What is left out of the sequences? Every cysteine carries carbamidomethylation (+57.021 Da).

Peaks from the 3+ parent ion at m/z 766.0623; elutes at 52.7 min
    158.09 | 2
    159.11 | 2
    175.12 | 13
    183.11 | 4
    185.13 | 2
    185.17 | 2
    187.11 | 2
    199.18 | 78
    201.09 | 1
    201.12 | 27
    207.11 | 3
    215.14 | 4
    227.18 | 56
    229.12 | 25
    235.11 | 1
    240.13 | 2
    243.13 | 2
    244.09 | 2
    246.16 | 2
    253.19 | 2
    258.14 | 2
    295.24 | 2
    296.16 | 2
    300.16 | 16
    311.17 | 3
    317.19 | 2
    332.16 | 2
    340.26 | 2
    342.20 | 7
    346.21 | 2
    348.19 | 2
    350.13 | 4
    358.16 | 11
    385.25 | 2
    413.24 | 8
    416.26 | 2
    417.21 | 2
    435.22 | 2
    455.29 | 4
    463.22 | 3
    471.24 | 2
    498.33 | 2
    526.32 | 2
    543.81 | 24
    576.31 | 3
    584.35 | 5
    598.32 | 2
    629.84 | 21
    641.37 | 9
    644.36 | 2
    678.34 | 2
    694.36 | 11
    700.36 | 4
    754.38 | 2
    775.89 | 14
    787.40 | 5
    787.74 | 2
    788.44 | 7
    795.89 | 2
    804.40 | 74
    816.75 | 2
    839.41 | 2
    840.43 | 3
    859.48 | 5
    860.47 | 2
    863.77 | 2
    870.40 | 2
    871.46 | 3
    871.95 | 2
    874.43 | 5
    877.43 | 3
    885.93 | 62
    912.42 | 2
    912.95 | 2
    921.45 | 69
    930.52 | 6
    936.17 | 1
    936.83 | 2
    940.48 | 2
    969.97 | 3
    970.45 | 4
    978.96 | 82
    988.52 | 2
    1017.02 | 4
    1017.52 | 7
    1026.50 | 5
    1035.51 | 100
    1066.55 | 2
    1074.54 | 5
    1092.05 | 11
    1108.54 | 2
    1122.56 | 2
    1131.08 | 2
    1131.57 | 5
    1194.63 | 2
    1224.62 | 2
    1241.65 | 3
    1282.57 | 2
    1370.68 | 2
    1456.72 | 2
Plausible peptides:
#1 LLLDAYGYEGDRAAFGPAVAAR, 99%
Mods: none
Molecular formula: C104H158N28O31
Monoisotopic mass: 2295.1648 Da
Error: +0.1 ppm
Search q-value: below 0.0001
Source protein: TfxG-like immunity protein against TfxA-like peptides (FRAAL3947, Q0RIS6)
Residues: 172-193
Organism: Frankia alni
Neutral mass: 2295.165 Da
Residues the ladder does not order: G10-D11, P17-A18
Fragment ions:
158.09	y1-NH3
175.12	y1
199.18	a2
201.12	internal LD-CO
227.18	b2
229.12	internal LD
246.16	y2
300.16	internal LDA
317.19	y3
340.26	b3
342.20	internal LLD
350.13	internal DAY
413.24	internal LLDA
416.26	y4
455.29	b4
463.22	internal LDAY
498.33	a5
526.32	b5
543.81	y11^2
584.35	y6
629.84	y13^2
641.37	y7
694.36	y14^2
775.89	y15^2
788.44	y8
795.89	y16-NH3^2
804.40	y16^2
859.48	y9
877.43	y17-NH3^2
885.93	y17^2
912.95	y18-NH3^2
921.45	y18^2
930.52	y10
970.45	y19-NH3^2
978.96	y19^2
1026.50	y20-H2O^2
1035.51	y20^2
1092.05	y21^2
1241.65	y13-NH3
1370.68	y14-NH3

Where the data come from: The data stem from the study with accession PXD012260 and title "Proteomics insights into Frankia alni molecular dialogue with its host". Sample source (organism): Frankia alni ACN14a. The sample: strain: ACN14a. Digestion enzyme: trypsin. Mass spectrometer: Q Exactive.